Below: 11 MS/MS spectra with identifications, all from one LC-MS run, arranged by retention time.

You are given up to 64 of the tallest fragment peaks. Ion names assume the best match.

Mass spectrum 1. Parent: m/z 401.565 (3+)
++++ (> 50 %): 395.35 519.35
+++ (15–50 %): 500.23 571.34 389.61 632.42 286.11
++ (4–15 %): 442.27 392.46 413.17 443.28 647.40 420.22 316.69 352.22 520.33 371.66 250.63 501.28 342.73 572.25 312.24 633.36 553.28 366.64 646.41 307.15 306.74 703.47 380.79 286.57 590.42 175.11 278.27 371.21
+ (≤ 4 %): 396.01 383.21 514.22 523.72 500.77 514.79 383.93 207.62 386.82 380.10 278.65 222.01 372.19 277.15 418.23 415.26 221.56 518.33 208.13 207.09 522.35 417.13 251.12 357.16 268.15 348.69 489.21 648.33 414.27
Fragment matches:
mz,ion
175.11,y1
250.63,y4^2
286.11,y5^2
312.24,y2
316.69,b3^2
352.22,b4^2
392.46,y7^2
413.17,y3
414.27,y3+i
420.22,b1
500.23,y4
519.35,b2
520.33,b2+i
571.34,y5
572.25,y5+i
632.42,b3
633.36,b3+i
703.47,b4
Assignment: [+304.2071]-DVLASTHR
How sure: 99%

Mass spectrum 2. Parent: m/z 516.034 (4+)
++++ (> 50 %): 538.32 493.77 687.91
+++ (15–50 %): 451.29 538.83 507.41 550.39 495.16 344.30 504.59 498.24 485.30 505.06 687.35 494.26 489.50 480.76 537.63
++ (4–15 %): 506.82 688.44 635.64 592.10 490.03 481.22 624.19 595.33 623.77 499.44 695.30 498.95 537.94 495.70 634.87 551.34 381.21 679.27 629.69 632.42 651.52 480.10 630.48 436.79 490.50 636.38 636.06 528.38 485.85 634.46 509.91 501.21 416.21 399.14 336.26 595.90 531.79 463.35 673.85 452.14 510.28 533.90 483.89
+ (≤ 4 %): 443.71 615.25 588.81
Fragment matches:
mz,ion
451.29,y3
452.14,y3+i
493.77,y8^2
538.32,b7^2
550.39,y4
595.33,b8^2
687.35,y5
687.91,b10^2
Assignment: [+304.2071]-RGELTVDNGQHVYLR
How sure: 99%

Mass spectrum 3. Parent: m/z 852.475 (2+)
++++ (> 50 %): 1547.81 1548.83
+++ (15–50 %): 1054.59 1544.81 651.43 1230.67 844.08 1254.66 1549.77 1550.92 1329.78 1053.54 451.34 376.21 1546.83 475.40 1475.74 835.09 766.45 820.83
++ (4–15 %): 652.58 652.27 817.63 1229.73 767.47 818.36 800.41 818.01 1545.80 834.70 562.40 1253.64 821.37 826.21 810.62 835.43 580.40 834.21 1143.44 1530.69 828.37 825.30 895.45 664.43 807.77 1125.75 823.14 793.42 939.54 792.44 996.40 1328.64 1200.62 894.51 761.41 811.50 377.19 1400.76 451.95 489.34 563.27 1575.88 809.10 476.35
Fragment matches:
mz,ion
376.21,b1
377.19,b1+i
451.34,y1
475.40,b2
476.35,b2+i
562.40,b3
580.40,y2
651.43,y3
652.27,y3+i
766.45,y4
792.44,b5-H2O
793.42,b5-NH3
810.62,b5
894.51,y5
1053.54,b7
1229.73,y8
1253.64,b9
1328.64,y9
Assignment: [+304.2071]-AVSTFQDAEK[+304.2071]
How sure: 99%

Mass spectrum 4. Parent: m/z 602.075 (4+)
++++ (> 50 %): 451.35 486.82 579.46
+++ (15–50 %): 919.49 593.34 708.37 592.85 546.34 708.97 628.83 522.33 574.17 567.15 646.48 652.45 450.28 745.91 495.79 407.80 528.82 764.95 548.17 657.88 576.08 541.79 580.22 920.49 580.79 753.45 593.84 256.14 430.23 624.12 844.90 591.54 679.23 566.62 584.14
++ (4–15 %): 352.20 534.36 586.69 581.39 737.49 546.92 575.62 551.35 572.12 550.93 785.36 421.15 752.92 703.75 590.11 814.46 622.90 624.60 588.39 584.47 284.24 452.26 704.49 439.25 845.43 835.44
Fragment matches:
mz,ion
451.35,y1
452.26,y1+i
522.33,y2
546.34,b9^2
579.46,y3
646.48,b4
657.88,y10^2
708.37,y11^2
737.49,y5
764.95,y12^2
785.36,b13^2
Assignment: [+304.2071]-NAGVGSSITDAEYVSAGAK[+304.2071]
How sure: 99%

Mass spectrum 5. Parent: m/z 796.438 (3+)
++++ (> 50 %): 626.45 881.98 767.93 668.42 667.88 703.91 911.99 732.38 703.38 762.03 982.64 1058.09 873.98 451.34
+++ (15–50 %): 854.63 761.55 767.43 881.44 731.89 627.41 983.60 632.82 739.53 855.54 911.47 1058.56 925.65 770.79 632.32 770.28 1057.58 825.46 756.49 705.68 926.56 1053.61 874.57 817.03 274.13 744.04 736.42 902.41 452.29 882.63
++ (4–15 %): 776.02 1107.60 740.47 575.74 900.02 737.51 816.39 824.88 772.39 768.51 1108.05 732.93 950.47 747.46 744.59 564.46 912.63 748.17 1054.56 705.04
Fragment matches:
mz,ion
274.13,y2
626.45,y6
627.41,y6+i
667.88,b10^2
703.38,b11^2
732.38,b12^2
739.53,y7
740.47,y7+i
747.46,b4-NH3
767.43,b13^2
824.88,b14^2
854.63,y8
855.54,y8+i
881.44,b15^2
925.65,y9
926.56,y9+i
950.47,b6
982.64,y10
983.60,y10+i
1053.61,y11
1054.56,y11+i
1057.58,b19^2
1107.60,b20^2 or y12-NH3
Assignment: [+304.2071]-TETQSVAELAAGADLPVGVVR
How sure: 90%

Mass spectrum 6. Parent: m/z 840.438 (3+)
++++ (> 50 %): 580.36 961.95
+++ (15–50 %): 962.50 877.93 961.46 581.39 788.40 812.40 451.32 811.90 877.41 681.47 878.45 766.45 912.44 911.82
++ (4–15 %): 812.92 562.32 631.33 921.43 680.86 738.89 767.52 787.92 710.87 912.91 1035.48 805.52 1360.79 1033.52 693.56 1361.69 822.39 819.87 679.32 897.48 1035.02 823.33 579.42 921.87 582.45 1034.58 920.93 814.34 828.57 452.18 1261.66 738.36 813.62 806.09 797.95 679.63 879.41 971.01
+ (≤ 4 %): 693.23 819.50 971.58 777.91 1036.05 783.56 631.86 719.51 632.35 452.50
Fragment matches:
mz,ion
451.32,y1
452.18,y1+i
562.32,y2-H2O
580.36,y2
581.39,y2+i
631.33,b9^2
680.86,b10^2
693.23,b3
738.36,b11^2
766.45,y4
767.52,y4+i
812.40,b12^2
877.41,b13^2
897.48,y5
921.43,b14^2
961.95,b15-H2O^2
1033.52,b7
1034.58,b7+i
1035.02,b16^2
1261.66,b9
1360.79,b10
1361.69,b10+i
Assignment: [+304.2071]-VC[+57.0215]EPGSVEVVDFMSVEK[+304.2071]
How sure: 99%

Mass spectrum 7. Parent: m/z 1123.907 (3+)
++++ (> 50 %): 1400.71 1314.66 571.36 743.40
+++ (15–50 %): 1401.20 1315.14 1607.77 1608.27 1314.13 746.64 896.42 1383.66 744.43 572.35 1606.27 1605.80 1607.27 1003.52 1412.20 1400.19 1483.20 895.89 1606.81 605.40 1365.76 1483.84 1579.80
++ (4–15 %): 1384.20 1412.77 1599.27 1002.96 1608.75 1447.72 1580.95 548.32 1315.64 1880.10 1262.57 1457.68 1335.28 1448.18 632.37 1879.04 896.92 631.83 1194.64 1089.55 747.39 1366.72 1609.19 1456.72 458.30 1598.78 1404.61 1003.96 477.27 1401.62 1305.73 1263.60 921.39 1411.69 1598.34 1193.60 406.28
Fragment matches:
mz,ion
406.28,b1
458.30,y3
477.27,b2
548.32,b3
571.36,y4
572.35,y4+i
605.40,b4
631.83,y10^2
743.40,y6
744.43,y6+i
746.64,y12^2
895.89,y15^2
1002.96,y17^2
1193.60,b10
1262.57,y10
1263.60,y10+i
1314.66,b23^2
1365.76,b12
1366.72,b12+i
1383.66,y25^2
1400.19,b25^2
1411.69,y26^2
1448.18,b26-NH3^2 or b26-H2O^2
1456.72,b26^2
1483.20,y28^2
1579.80,b14
1580.95,b14+i
1598.78,b28^2
1879.04,b17
1880.10,b17+i
Assignment: [+304.2071]-TAAGPPPLAIGDVDLADNDRFTDGDLPWR
How sure: 99%

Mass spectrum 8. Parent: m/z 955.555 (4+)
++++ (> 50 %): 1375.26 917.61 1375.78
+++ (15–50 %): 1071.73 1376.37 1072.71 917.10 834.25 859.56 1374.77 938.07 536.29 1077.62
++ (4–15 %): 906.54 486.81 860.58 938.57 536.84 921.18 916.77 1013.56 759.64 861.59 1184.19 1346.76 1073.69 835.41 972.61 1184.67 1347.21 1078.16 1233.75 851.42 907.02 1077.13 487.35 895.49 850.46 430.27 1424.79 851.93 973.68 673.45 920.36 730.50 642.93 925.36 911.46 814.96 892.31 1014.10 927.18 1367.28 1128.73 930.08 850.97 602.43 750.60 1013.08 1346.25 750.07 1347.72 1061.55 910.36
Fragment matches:
mz,ion
602.43,b3
673.45,b4
730.50,b5
750.07,y11^2
834.25,b14^2
859.56,b6
860.58,b6+i
906.54,y14^2
917.10,y24^3
917.61,b16-H2O^2
972.61,b7
973.68,b7+i
1013.08,y17^2
1071.73,b8
1072.71,b8+i
1077.13,y18^2
1128.73,y8
1346.25,b24^2
1375.26,y24^2
Assignment: [+304.2071]-LALAGELVPDAVNVQGGVIAEDVRPGLPLAEK[+304.2071]
How sure: 99%

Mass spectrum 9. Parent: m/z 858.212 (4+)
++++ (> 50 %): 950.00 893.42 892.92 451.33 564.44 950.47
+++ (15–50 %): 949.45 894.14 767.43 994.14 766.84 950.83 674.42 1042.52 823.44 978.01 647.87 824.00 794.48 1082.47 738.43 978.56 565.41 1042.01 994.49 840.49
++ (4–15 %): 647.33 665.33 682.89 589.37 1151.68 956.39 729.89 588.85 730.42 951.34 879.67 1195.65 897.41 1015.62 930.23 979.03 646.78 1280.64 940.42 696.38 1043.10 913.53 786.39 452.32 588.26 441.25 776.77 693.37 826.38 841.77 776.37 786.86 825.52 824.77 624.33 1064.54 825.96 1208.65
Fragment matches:
mz,ion
451.33,y1
564.44,y2
565.41,y2+i
674.42,y9^2
693.37,y3
738.43,y10^2
766.84,y11^2
794.48,y4
823.44,y12^2
893.42,b13^2
930.23,y14^2
949.45,b14^2
1015.62,b6
1042.01,b16^2 or y16-H2O^2
1208.65,y19^2
Assignment: [+304.2071]-FYTEAVNEAELNVLGQPEVDITELK[+304.2071]
How sure: 90%

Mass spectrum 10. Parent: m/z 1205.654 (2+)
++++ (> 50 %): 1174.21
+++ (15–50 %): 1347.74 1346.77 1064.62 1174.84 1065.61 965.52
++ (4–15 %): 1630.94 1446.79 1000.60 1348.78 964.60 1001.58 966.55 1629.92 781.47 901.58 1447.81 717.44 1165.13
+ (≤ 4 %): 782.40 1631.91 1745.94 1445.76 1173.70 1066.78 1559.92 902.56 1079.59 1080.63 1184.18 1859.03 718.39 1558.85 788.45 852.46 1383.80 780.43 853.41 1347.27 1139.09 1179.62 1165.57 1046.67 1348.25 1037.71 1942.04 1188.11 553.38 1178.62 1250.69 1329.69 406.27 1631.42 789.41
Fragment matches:
mz,ion
406.27,b1
780.43,y8
781.47,b4
782.40,b4+i
852.46,b5
964.60,y10
965.52,b6
966.55,b6+i
1064.62,b7
1065.61,b7+i
1079.59,y11
1346.77,y14
1445.76,y15
1446.79,b11
1447.81,b11+i
1629.92,y17
1630.94,b13
Assignment: [+304.2071]-TM[+15.9949]LDALVPAVDALGTSFAAAR
How sure: 99%

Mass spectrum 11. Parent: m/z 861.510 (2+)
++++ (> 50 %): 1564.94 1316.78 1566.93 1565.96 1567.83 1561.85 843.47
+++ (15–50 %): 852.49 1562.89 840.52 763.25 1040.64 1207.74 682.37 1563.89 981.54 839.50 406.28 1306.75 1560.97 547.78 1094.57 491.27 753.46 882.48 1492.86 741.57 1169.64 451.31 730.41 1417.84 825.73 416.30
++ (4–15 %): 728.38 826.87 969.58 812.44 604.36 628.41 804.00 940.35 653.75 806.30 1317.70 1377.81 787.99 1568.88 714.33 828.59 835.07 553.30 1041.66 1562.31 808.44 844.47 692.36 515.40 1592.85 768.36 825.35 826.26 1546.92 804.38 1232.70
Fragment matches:
mz,ion
406.28,b1
416.30,y4
515.40,y5
553.30,b2
628.41,y6
682.37,b3
741.57,y7
753.46,b4
840.52,y8
852.49,precursor-H2O^2
882.48,b5
969.58,y9
981.54,b6
1040.64,y10
1041.66,y10+i
1094.57,b7
1169.64,y11
1207.74,b8
1306.75,b9
1316.78,y12
1317.70,y12+i
1377.81,b10
Assignment: [+304.2071]-TFEAEVLLVAIGR
How sure: 99%

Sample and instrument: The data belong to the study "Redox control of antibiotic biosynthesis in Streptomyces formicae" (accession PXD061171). organism=Streptomyces formicae. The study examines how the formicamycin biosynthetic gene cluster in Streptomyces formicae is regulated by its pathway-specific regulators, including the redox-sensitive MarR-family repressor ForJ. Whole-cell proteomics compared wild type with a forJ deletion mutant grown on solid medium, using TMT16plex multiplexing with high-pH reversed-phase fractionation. The sample: material: whole-cell biomass; medium: SFM agar; time: 5 days growth. Digestion was done with trypsin. Spectra were recorded on Orbitrap Eclipse using CID fragmentation. Fragment masses are of low resolution, good to about 0.5 m/z.